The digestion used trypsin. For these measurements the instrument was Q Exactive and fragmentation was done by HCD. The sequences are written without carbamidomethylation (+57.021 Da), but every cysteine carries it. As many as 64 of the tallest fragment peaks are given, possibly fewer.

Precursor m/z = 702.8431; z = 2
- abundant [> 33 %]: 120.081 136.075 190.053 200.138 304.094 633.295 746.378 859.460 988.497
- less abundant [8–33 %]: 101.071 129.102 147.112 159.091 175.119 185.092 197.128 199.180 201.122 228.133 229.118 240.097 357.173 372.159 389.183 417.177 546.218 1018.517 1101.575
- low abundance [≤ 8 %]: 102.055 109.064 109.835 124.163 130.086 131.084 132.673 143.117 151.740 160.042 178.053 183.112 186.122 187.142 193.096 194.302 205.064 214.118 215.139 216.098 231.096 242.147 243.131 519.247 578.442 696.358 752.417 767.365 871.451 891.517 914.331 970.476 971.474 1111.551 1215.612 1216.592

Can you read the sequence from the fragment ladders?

Precursor neutral mass is 1403.672 Da (m/z 702.8431, charge state 2+).

y ions: C-terminus first, starting mass water plus a proton (19.018):
y1 175.119: +156.101 = R
y ion 519.247: +344.128 = a gap, left open
y ion 633.295: +114.048 = N
y ion 746.378: +113.083 = L/I
y ion 859.460: +113.082 = L/I
y ion 988.497: +129.037 = E
y ion 1101.575: +113.078 = L/I
y ion 1215.612: +114.037 = N
Beyond the last y ion, up to the whole peptide (MH+): 189.07 = M(+15.99) with the terminal +42.01

For the b series, read from the N-terminus and start from a proton (1.007):
b1 190.053: +189.046 = M(+15.99) with the terminal +42.01
b2 304.094: +114.041 = N
b3 417.177: +113.083 = L/I
b4 546.218: +129.041 = E

That gives [+42.0106]-M[+15.9949]NLELLN<gap 344.128>R; these steps do not settle the rest. Mass does not tell L from I, so L stands for either.

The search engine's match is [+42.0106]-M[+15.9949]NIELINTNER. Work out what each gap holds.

Gap 344.128 -> TNE (344.133)
The peptide's calculated mass is 1403.671 Da.

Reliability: confident, 99%
Peak annotations: [(175.119, "y1 +R"), (519.247, "y4 +TNE"), (633.295, "y5 +N"), (746.378, "y6 +I"), (859.460, "y7 +L"), (988.497, "y8 +E"), (1101.575, "y9 +I"), (1215.612, "y10 +N"), (190.053, "b1 +[+42.0106]-M[+15.9949]"), (304.094, "b2 +N"), (417.177, "b3 +I"), (546.218, "b4 +E"), (970.476, "y8-H2O"), (971.474, "y8-NH3"), (240.097, "b2-CH4SO"), (389.183, "a3"), (200.138, "int(NI-CO)"), (215.139, "int(IE-CO)"), (216.098, "int(NT)"), (228.133, "int(NI)"), (243.131, "int(IE)"), (357.173, "int(NIE)"), (102.055, "immonium E")]